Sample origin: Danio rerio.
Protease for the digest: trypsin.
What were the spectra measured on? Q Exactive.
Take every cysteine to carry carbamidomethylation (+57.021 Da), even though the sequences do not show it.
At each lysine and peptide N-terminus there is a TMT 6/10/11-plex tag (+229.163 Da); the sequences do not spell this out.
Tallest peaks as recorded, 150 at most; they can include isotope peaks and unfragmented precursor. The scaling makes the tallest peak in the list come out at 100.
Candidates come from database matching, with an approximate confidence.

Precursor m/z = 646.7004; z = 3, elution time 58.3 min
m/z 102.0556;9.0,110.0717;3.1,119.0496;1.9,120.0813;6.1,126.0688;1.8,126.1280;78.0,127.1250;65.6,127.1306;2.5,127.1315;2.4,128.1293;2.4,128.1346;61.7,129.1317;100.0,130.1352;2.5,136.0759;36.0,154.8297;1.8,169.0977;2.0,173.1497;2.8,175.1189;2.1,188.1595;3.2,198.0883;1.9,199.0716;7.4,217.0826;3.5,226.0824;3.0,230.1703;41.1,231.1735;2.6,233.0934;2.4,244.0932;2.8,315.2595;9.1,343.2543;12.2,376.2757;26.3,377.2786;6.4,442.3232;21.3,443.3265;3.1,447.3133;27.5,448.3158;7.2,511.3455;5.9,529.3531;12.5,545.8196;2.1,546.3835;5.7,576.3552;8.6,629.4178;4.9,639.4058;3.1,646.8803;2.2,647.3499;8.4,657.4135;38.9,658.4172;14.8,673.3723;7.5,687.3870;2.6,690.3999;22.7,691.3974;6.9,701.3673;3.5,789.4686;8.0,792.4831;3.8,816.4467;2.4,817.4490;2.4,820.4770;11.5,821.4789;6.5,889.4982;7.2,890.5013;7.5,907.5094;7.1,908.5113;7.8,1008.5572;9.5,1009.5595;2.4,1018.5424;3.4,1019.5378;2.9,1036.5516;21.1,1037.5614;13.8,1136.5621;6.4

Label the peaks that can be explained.
376.2757	y1 +K
447.3133	y2 +A
576.3552	y3 +E
690.3999	y4 +N
789.4686	y5 +V
343.2543	b1 +I
442.3232	b2 +V
529.3531	b3 +S
657.4135	b4 +Q
820.4770	b5 +Y
907.5094	b6 +S
1036.5516	b7 +E
673.3723	y4-NH3
511.3455	b3-H2O
639.4058	b4-H2O
889.4982	b6-H2O
1018.5424	b7-H2O
315.2595	a1
629.4178	a4
792.4831	a5
1008.5572	a7
199.0716	int(SE-H2O)
217.0826	int(SE)
226.0824	int(NE-H2O)
244.0932	int(NE)
102.0556	immonium E
136.0759	immonium Y
230.1703	tag ion
126.1280	tag reporter
127.1250	tag reporter
127.1306	tag reporter
127.1315	tag reporter
128.1293	tag reporter
128.1346	tag reporter
129.1317	tag reporter
130.1352	tag reporter
231.1735	tag ion isotope
377.2786	y1 isotope
443.3265	b2 isotope
448.3158	y2 isotope
658.4172	b4 isotope
691.3974	y4 isotope
821.4789	b5 isotope
890.5013	b6-H2O isotope
908.5113	b6 isotope
1009.5595	a7 isotope
1019.5378	b7-H2O isotope
1037.5614	b7 isotope

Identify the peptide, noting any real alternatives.
IVSQYSELVNEAK - very high

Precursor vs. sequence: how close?
The theoretical value, m/z 646.7031, yields a relative error of -4.2 ppm.